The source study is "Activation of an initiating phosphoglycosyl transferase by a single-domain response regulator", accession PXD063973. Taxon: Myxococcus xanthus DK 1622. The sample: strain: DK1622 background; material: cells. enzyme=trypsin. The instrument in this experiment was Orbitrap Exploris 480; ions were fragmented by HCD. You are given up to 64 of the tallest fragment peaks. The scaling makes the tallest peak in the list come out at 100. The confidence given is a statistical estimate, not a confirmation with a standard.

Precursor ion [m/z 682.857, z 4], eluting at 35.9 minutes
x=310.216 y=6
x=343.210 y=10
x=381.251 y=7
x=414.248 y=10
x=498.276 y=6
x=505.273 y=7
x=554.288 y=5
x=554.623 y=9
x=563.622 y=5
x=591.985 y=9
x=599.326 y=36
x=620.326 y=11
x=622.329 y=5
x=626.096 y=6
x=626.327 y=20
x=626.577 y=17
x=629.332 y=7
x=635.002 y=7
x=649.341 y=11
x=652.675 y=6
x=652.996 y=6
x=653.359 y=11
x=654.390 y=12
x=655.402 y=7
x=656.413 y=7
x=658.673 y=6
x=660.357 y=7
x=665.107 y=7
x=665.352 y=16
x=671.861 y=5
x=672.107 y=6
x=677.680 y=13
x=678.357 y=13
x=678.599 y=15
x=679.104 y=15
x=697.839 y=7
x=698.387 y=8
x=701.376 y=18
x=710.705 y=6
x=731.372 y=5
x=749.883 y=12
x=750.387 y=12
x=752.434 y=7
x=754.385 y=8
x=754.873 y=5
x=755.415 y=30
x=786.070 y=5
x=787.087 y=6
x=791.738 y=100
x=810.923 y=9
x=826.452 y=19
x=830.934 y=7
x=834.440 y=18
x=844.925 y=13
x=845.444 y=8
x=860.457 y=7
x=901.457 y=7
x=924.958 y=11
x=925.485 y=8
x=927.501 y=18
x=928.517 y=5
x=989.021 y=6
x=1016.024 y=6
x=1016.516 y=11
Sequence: unknown
Neutral mass: 2727.399 Da